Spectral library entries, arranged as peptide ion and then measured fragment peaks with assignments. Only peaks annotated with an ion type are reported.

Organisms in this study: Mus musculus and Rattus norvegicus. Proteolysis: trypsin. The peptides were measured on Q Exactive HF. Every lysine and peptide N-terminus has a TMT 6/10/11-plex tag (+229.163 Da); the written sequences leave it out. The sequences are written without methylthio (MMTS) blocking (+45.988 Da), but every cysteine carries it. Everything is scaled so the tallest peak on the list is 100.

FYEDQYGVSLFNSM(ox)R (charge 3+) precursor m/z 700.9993
112.086;5% <immonium R-NH3>
120.080;33% <immonium F>
136.075;100% <immonium Y>
158.091;8% <y1-NH3>
173.127;10% <int(SL-CO)>
175.118;21% <y1>
201.122;4% <int(SL)>
230.169;97% <tag ion>
377.236;25% <b1>
523.226;9% <y4>
540.299;24% <b2>
606.295;39% <y5-CH4SO>
669.342;38% <b3>
670.293;32% <y5>
719.378;9% <y6-CH4SO>
783.377;7% <y6>
784.367;65% <b4>
806.413;37% <y7-CH4SO>
870.410;9% <y7>
912.425;45% <b5>
962.505;8% <y9-CH4SO>
1132.512;24% <b7>
ID confidence: almost certain, 99%

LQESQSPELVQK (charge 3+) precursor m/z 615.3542
199.106;14% <int(PE-CO)>
227.101;31% <int(PE)>
230.169;100% <tag ion>
302.202;4% <y3 2+>
315.257;6% <a1>
343.252;24% <b1>
376.273;68% <y1>
471.309;26% <b2>
471.793;6% <y6 2+>
487.306;7% <y2-NH3>
504.332;65% <y2>
572.358;13% <a3>
600.350;23% <b3>
603.399;38% <y3>
669.374;7% <b4-H2O>
687.385;13% <b4>
716.476;8% <y4>
787.446;7% <a5>
815.440;16% <b5>
874.479;6% <a6>
902.471;31% <b6>
942.577;6% <y6>
1128.567;15% <b8>
1241.649;6% <b9>
ID confidence: almost certain, 99%